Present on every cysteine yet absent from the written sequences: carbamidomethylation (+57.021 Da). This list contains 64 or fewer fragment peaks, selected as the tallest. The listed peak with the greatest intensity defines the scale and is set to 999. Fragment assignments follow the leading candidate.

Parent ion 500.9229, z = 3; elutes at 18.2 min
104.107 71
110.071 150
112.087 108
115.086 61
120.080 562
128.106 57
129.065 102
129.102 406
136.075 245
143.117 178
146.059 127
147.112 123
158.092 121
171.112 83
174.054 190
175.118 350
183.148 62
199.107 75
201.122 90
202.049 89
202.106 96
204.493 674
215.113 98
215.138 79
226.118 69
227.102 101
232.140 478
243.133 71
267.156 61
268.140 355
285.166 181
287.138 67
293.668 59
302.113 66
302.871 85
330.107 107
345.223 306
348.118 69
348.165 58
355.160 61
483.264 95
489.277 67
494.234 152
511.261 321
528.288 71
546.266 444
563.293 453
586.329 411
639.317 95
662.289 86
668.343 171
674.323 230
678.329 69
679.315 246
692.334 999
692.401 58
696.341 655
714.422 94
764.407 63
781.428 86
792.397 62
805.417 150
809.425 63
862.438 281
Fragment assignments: 112.087 -> immonium R-NH3, 143.117 -> GL-CO internal, 158.092 -> y1-NH3, 171.112 -> GL internal, 175.118 -> y1, 199.107 -> PE-CO internal, 215.113 -> y2-NH3, 215.138 -> LE-CO internal, 227.102 -> PE internal, 232.140 -> y2, 243.133 -> LE internal, 267.156 -> b2-H2O, 268.140 -> b2-NH3, 285.166 -> b2, 330.107 -> EW[Dioxidation]-H2O internal, 345.223 -> y3, 348.118 -> EW[Dioxidation] internal, 355.160 -> PEQ internal, 483.264 -> a4, 494.234 -> b4-NH3, 511.261 -> b4, 546.266 -> y4-NH3, 563.293 -> y4, 639.317 -> b5, 668.343 -> a6, 674.323 -> y5-H2O, 678.329 -> b6-H2O, 679.315 -> b6-NH3, 692.334 -> y5, 696.341 -> b6, 781.428 -> a7, 792.397 -> b7-NH3, 805.417 -> y6, 809.425 -> b7, 862.438 -> y7
Peptide: QRPEQGLEW[Dioxidation]IGR (good, 90%)
Elemental formula: C64H101N21O21 | Theoretical neutral mass: 1499.7481 Da | Precursor error: -0.8 ppm | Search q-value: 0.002 | Neutral mass: 1499.747 Da | Order not fixed by the main ion series: Q1-R2, P3-E4

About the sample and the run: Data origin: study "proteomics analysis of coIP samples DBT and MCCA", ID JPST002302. Sample: Mus musculus. Experimental condition: genotype: wild type; treatment: IgG control pull-down. Digested with trypsin. Mass spectrometer: Q Exactive. Fragmentation method: HCD.